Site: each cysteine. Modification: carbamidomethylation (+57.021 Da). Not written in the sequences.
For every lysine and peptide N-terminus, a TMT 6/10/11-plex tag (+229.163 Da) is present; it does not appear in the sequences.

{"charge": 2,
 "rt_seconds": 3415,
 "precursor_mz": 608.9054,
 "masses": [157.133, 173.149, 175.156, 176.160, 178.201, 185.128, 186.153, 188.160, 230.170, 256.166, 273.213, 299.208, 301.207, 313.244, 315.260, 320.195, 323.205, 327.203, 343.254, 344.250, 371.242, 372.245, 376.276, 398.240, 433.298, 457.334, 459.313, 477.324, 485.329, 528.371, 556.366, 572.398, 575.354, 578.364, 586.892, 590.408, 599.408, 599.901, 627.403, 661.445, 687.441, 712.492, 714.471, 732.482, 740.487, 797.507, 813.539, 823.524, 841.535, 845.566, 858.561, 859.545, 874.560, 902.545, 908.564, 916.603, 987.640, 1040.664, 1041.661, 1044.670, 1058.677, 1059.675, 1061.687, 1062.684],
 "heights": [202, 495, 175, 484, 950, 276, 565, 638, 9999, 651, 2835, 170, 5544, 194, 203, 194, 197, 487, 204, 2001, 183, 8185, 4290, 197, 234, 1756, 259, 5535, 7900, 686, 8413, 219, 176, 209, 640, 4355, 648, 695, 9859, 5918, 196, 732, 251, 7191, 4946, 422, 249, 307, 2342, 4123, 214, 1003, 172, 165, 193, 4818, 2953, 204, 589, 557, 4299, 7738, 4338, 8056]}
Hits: {"AALAALTK": "99%"}
Mods: only the fixed ones | Calculated monoisotopic mass: 1215.7957 Da | Precursor error: +0.5 ppm | Matched intensity: 74% | Backbone bonds with an ion: 7 of 7
Assignments: 157.133: int(AL-CO); 185.128: int(AL); 230.170: whole tag; 256.166: int(ALA); 273.213: a(1); 301.207: b(1); 327.203: int(ALAA); 344.250: a(2); 372.245: b(2); 376.276: y(1); 457.334: a(3); 459.313: y(2)-H2O; 477.324: y(2); 485.329: b(3); 528.371: a(4); 556.366: b(4); 572.398: y(3)-H2O; 590.408: y(3); 599.408: a(5); 599.901: parent-H2O(2+); 627.403: b(5); 661.445: y(4); 712.492: a(6); 714.471: y(5)-H2O; 732.482: y(5); 740.487: b(6); 813.539: a(7); 823.524: b(7)-H2O; 841.535: b(7); 845.566: y(6); 916.603: y(7)

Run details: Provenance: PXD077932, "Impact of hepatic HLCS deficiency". Sample origin: Mus musculus. Sample conditions: run type: fraction series; material: liver; genotype: Hlcs floxed; time: 24 h fasted; tmt mix: eGFP-injected control and iCre-injected Hlcs liver knockout; fraction: 24. Protease: trypsin. Acquisition details: instrument Orbitrap Fusion Lumos, fragmentation HCD.